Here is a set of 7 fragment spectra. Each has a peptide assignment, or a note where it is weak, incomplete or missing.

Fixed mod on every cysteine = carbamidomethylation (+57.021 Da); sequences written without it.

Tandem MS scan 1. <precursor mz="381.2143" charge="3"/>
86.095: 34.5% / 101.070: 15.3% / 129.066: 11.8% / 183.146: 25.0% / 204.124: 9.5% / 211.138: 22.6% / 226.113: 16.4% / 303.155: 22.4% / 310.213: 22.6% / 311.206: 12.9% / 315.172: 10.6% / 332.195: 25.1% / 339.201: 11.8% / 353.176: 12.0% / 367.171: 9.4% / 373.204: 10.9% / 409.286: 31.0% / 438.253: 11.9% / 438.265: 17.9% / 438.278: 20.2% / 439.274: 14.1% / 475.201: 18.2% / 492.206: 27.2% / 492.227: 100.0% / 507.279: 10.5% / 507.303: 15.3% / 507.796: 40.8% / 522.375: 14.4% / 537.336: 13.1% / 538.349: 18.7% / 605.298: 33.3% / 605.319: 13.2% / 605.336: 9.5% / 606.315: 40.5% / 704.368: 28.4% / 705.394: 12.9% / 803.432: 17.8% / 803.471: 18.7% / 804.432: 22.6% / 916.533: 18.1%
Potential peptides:
#1 GAPLVVICQGK - very strong
Intensity explained: 53%; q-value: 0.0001; Taxon: Homo sapiens
Fragment assignments:
86.095: 34.5% "imm L/I" / 101.070: 15.3% "a2" / 129.066: 11.8% "b2" / 183.146: 25.0% "unassigned" / 204.124: 9.5% "unassigned" / 211.138: 22.6% "unassigned" / 226.113: 16.4% "b3" / 303.155: 22.4% "y5²⁺" / 310.213: 22.6% "internal PLV" / 311.206: 12.9% "a4" / 315.172: 10.6% "y3-NH3" / 332.195: 25.1% "y3" / 339.201: 11.8% "b4" / 353.176: 12.0% "unassigned" / 367.171: 9.4% "unassigned" / 373.204: 10.9% "unassigned" / 409.286: 31.0% "unassigned" / 438.253: 11.9% "unassigned" / 438.265: 17.9% "b5" / 438.278: 20.2% "unassigned" / 439.274: 14.1% "unassigned" / 475.201: 18.2% "y4-NH3" / 492.206: 27.2% "unassigned" / 492.227: 100.0% "y4" / 507.279: 10.5% "unassigned" / 507.303: 15.3% "y9²⁺" / 507.796: 40.8% "unassigned" / 522.375: 14.4% "unassigned" / 537.336: 13.1% "b6" / 538.349: 18.7% "unassigned" / 605.298: 33.3% "y5" / 605.319: 13.2% "unassigned" / 605.336: 9.5% "unassigned" / 606.315: 40.5% "unassigned" / 704.368: 28.4% "y6" / 705.394: 12.9% "unassigned" / 803.432: 17.8% "y7" / 803.471: 18.7% "unassigned" / 804.432: 22.6% "unassigned" / 916.533: 18.1% "y8"

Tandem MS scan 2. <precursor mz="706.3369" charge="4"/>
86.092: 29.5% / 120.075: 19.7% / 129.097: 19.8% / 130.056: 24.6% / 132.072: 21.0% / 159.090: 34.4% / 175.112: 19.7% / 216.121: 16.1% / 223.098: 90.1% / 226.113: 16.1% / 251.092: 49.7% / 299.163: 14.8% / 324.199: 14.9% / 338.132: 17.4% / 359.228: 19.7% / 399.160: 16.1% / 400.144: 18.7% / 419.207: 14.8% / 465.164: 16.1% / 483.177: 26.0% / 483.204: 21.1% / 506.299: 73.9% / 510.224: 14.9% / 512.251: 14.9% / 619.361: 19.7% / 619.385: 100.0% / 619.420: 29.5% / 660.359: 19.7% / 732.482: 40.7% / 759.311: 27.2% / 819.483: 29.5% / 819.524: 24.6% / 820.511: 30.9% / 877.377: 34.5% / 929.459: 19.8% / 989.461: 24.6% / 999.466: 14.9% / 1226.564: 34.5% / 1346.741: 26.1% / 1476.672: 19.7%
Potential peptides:
#1 SYSYVCGISSKDEPDWESLIFLAR - weak
Fragment assignments:
86.092: 29.5% "unassigned" / 120.075: 19.7% "unassigned" / 129.097: 19.8% "unassigned" / 130.056: 24.6% "unassigned" / 132.072: 21.0% "unassigned" / 159.090: 34.4% "imm W" / 175.112: 19.7% "unassigned" / 216.121: 16.1% "unassigned" / 223.098: 90.1% "unassigned" / 226.113: 16.1% "unassigned" / 251.092: 49.7% "unassigned" / 299.163: 14.8% "unassigned" / 324.199: 14.9% "unassigned" / 338.132: 17.4% "b3" / 359.228: 19.7% "unassigned" / 399.160: 16.1% "internal PDW" / 400.144: 18.7% "unassigned" / 419.207: 14.8% "unassigned" / 465.164: 16.1% "unassigned" / 483.177: 26.0% "b4-H2O" / 483.204: 21.1% "unassigned" / 506.299: 73.9% "y4" / 510.224: 14.9% "unassigned" / 512.251: 14.9% "unassigned" / 619.361: 19.7% "unassigned" / 619.385: 100.0% "y5" / 619.420: 29.5% "unassigned" / 660.359: 19.7% "unassigned" / 732.482: 40.7% "y6" / 759.311: 27.2% "unassigned" / 819.483: 29.5% "unassigned" / 819.524: 24.6% "y7" / 820.511: 30.9% "unassigned" / 877.377: 34.5% "unassigned" / 929.459: 19.8% "unassigned" / 989.461: 24.6% "unassigned" / 999.466: 14.9% "unassigned" / 1226.564: 34.5% "unassigned" / 1346.741: 26.1% "unassigned" / 1476.672: 19.7% "unassigned"

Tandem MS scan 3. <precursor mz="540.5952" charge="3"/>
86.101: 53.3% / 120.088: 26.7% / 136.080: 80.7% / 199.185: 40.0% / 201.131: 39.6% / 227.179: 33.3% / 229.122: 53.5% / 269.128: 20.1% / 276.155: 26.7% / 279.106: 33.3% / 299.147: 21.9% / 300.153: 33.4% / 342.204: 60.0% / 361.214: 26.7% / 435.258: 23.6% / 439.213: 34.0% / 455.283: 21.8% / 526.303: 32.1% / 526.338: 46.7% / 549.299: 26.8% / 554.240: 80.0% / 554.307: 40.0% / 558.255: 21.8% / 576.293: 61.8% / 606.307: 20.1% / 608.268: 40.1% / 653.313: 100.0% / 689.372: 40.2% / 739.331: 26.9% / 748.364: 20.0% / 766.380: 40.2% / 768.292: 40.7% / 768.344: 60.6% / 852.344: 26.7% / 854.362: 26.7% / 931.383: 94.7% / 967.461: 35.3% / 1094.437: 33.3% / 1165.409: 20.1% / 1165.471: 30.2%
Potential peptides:
#1 DLLIAYYDVDYEK - very strong
Intensity explained: 30%; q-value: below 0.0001; Taxon: Homo sapiens
Fragment assignments:
86.101: 53.3% "unassigned" / 120.088: 26.7% "unassigned" / 136.080: 80.7% "unassigned" / 199.185: 40.0% "unassigned" / 201.131: 39.6% "unassigned" / 227.179: 33.3% "unassigned" / 229.122: 53.5% "b2" / 269.128: 20.1% "unassigned" / 276.155: 26.7% "y2" / 279.106: 33.3% "unassigned" / 299.147: 21.9% "unassigned" / 300.153: 33.4% "unassigned" / 342.204: 60.0% "b3" / 361.214: 26.7% "unassigned" / 435.258: 23.6% "unassigned" / 439.213: 34.0% "y3" / 455.283: 21.8% "b4" / 526.303: 32.1% "unassigned" / 526.338: 46.7% "unassigned" / 549.299: 26.8% "unassigned" / 554.240: 80.0% "y4" / 554.307: 40.0% "unassigned" / 558.255: 21.8% "unassigned" / 576.293: 61.8% "unassigned" / 606.307: 20.1% "unassigned" / 608.268: 40.1% "unassigned" / 653.313: 100.0% "y5" / 689.372: 40.2% "unassigned" / 739.331: 26.9% "unassigned" / 748.364: 20.0% "unassigned" / 766.380: 40.2% "unassigned" / 768.292: 40.7% "unassigned" / 768.344: 60.6% "y6" / 852.344: 26.7% "unassigned" / 854.362: 26.7% "unassigned" / 931.383: 94.7% "unassigned" / 967.461: 35.3% "b8" / 1094.437: 33.3% "unassigned" / 1165.409: 20.1% "unassigned" / 1165.471: 30.2% "unassigned"

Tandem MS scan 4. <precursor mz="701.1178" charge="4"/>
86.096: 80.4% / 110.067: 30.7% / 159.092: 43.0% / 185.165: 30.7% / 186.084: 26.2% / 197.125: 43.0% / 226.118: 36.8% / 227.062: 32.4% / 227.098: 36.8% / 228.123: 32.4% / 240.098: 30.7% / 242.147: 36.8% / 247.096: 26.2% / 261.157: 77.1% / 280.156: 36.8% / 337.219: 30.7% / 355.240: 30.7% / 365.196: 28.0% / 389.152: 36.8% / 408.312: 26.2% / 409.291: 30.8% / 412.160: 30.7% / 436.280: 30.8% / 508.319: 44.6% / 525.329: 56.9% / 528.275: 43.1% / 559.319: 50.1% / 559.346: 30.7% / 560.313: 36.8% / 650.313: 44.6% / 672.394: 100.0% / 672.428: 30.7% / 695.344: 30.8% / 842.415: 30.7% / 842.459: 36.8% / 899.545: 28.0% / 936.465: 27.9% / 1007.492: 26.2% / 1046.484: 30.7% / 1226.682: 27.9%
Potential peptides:
#1 QLLVAWQDQEGVHATPENLINALNK - strong
Intensity explained: 42%; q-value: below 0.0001; Taxon: Homo sapiens
Fragment assignments:
86.096: 80.4% "imm L/I" / 110.067: 30.7% "unassigned" / 159.092: 43.0% "imm W" / 185.165: 30.7% "unassigned" / 186.084: 26.2% "unassigned" / 197.125: 43.0% "unassigned" / 226.118: 36.8% "unassigned" / 227.062: 32.4% "unassigned" / 227.098: 36.8% "unassigned" / 228.123: 32.4% "unassigned" / 240.098: 30.7% "unassigned" / 242.147: 36.8% "b2" / 247.096: 26.2% "unassigned" / 261.157: 77.1% "y2" / 280.156: 36.8% "unassigned" / 337.219: 30.7% "b3-H2O" / 355.240: 30.7% "b3" / 365.196: 28.0% "internal GVHA" / 389.152: 36.8% "unassigned" / 408.312: 26.2% "unassigned" / 409.291: 30.8% "unassigned" / 412.160: 30.7% "unassigned" / 436.280: 30.8% "unassigned" / 508.319: 44.6% "b5-NH3" / 525.329: 56.9% "b5" / 528.275: 43.1% "unassigned" / 559.319: 50.1% "y5" / 559.346: 30.7% "unassigned" / 560.313: 36.8% "unassigned" / 650.313: 44.6% "unassigned" / 672.394: 100.0% "y6" / 672.428: 30.7% "unassigned" / 695.344: 30.8% "unassigned" / 842.415: 30.7% "unassigned" / 842.459: 36.8% "unassigned" / 899.545: 28.0% "y8" / 936.465: 27.9% "unassigned" / 1007.492: 26.2% "unassigned" / 1046.484: 30.7% "unassigned" / 1226.682: 27.9% "y11"

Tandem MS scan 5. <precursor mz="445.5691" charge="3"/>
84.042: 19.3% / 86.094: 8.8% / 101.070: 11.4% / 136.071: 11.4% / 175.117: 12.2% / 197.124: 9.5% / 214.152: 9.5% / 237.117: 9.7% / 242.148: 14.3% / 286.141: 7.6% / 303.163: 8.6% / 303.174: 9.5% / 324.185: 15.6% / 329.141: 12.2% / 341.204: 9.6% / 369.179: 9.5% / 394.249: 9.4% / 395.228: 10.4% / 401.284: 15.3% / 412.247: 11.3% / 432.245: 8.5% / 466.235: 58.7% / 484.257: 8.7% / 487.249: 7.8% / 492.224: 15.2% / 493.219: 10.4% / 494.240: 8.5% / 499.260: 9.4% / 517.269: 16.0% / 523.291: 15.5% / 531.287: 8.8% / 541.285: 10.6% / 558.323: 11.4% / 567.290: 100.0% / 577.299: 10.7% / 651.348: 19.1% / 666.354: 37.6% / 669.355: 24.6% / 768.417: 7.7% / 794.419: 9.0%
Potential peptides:
#1 QLVAEQVTYQR - very strong
Intensity explained: 65%; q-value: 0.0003; Taxon: Homo sapiens
Fragment assignments:
84.042: 19.3% "unassigned" / 86.094: 8.8% "imm L/I" / 101.070: 11.4% "a1" / 136.071: 11.4% "unassigned" / 175.117: 12.2% "y1" / 197.124: 9.5% "unassigned" / 214.152: 9.5% "a2" / 237.117: 9.7% "unassigned" / 242.148: 14.3% "b2" / 286.141: 7.6% "unassigned" / 303.163: 8.6% "unassigned" / 303.174: 9.5% "y2" / 324.185: 15.6% "b3-NH3" / 329.141: 12.2% "internal AEQ" / 341.204: 9.6% "unassigned" / 369.179: 9.5% "unassigned" / 394.249: 9.4% "b4-H2O" / 395.228: 10.4% "b4-NH3" / 401.284: 15.3% "unassigned" / 412.247: 11.3% "b4" / 432.245: 8.5% "unassigned" / 466.235: 58.7% "y3" / 484.257: 8.7% "unassigned" / 487.249: 7.8% "unassigned" / 492.224: 15.2% "unassigned" / 493.219: 10.4% "unassigned" / 494.240: 8.5% "unassigned" / 499.260: 9.4% "unassigned" / 517.269: 16.0% "unassigned" / 523.291: 15.5% "b5-H2O" / 531.287: 8.8% "unassigned" / 541.285: 10.6% "b5" / 558.323: 11.4% "unassigned" / 567.290: 100.0% "y4" / 577.299: 10.7% "unassigned" / 651.348: 19.1% "b6-H2O" / 666.354: 37.6% "y5" / 669.355: 24.6% "b6" / 768.417: 7.7% "b7" / 794.419: 9.0% "y6"

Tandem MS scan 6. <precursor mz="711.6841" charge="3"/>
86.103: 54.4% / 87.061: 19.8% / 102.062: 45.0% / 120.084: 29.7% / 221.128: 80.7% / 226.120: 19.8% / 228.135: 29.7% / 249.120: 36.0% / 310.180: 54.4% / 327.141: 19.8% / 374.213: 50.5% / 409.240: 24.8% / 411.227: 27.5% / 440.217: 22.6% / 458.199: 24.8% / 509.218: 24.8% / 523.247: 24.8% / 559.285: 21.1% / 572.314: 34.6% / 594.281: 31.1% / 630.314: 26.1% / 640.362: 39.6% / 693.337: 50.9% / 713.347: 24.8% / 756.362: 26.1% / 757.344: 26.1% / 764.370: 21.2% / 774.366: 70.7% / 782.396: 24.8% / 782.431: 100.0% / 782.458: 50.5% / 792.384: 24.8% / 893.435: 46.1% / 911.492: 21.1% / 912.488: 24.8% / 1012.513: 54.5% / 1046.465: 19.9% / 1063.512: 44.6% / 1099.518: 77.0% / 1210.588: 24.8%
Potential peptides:
#1 TFNLTAGSLESTEPIYVYK - strong
Intensity explained: 34%; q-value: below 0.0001; Taxon: Homo sapiens
Fragment assignments:
86.103: 54.4% "unassigned" / 87.061: 19.8% "unassigned" / 102.062: 45.0% "unassigned" / 120.084: 29.7% "imm F" / 221.128: 80.7% "a2" / 226.120: 19.8% "unassigned" / 228.135: 29.7% "unassigned" / 249.120: 36.0% "b2" / 310.180: 54.4% "y2" / 327.141: 19.8% "unassigned" / 374.213: 50.5% "unassigned" / 409.240: 24.8% "y3" / 411.227: 27.5% "unassigned" / 440.217: 22.6% "unassigned" / 458.199: 24.8% "unassigned" / 509.218: 24.8% "unassigned" / 523.247: 24.8% "unassigned" / 559.285: 21.1% "b5-H2O" / 572.314: 34.6% "y4" / 594.281: 31.1% "unassigned" / 630.314: 26.1% "b6-H2O" / 640.362: 39.6% "unassigned" / 693.337: 50.9% "unassigned" / 713.347: 24.8% "unassigned" / 756.362: 26.1% "unassigned" / 757.344: 26.1% "unassigned" / 764.370: 21.2% "unassigned" / 774.366: 70.7% "b8-H2O" / 782.396: 24.8% "unassigned" / 782.431: 100.0% "unassigned" / 782.458: 50.5% "y6" / 792.384: 24.8% "b8" / 893.435: 46.1% "unassigned" / 911.492: 21.1% "y7" / 912.488: 24.8% "unassigned" / 1012.513: 54.5% "unassigned" / 1046.465: 19.9% "unassigned" / 1063.512: 44.6% "unassigned" / 1099.518: 77.0% "unassigned" / 1210.588: 24.8% "y10-H2O"

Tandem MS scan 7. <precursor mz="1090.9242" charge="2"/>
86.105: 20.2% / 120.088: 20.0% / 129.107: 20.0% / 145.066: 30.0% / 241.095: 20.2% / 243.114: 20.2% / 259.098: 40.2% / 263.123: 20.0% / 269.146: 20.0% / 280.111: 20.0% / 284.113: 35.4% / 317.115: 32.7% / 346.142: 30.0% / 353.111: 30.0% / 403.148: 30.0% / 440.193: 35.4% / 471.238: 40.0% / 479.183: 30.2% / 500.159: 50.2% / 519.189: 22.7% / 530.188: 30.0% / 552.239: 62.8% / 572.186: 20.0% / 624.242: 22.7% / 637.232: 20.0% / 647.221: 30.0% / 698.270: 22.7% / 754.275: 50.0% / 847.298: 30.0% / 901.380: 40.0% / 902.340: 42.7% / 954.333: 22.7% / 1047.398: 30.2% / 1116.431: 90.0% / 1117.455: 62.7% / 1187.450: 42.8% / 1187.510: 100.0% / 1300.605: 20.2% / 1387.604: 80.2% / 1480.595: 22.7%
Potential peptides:
#1 SGEEDFESLASQFSDCSSAK - strong
Intensity explained: 31%; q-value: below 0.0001; Taxon: Homo sapiens
Fragment assignments:
86.105: 20.2% "unassigned" / 120.088: 20.0% "unassigned" / 129.107: 20.0% "unassigned" / 145.066: 30.0% "unassigned" / 241.095: 20.2% "unassigned" / 243.114: 20.2% "unassigned" / 259.098: 40.2% "unassigned" / 263.123: 20.0% "unassigned" / 269.146: 20.0% "unassigned" / 280.111: 20.0% "unassigned" / 284.113: 35.4% "unassigned" / 317.115: 32.7% "unassigned" / 346.142: 30.0% "unassigned" / 353.111: 30.0% "unassigned" / 403.148: 30.0% "b4" / 440.193: 35.4% "unassigned" / 471.238: 40.0% "unassigned" / 479.183: 30.2% "internal DFES" / 500.159: 50.2% "b5-H2O" / 519.189: 22.7% "unassigned" / 530.188: 30.0% "unassigned" / 552.239: 62.8% "y5" / 572.186: 20.0% "unassigned" / 624.242: 22.7% "unassigned" / 637.232: 20.0% "unassigned" / 647.221: 30.0% "b6-H2O" / 698.270: 22.7% "unassigned" / 754.275: 50.0% "unassigned" / 847.298: 30.0% "unassigned" / 901.380: 40.0% "y8" / 902.340: 42.7% "unassigned" / 954.333: 22.7% "unassigned" / 1047.398: 30.2% "unassigned" / 1116.431: 90.0% "unassigned" / 1117.455: 62.7% "unassigned" / 1187.450: 42.8% "unassigned" / 1187.510: 100.0% "y11" / 1300.605: 20.2% "y12" / 1387.604: 80.2% "y13" / 1480.595: 22.7% "unassigned"

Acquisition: Taxon: Homo sapiens. Tryptic digest of 4 µg cell lysate injected directly onto a 2 m, 100 µm i.d. monolithic silica C18 capillary column; 8 h gradient at 500 nL/min; TripleTOF 5600; triplicate measurements. Cleavage enzyme: trypsin. Instrument of acquisition: TripleTOF 5600.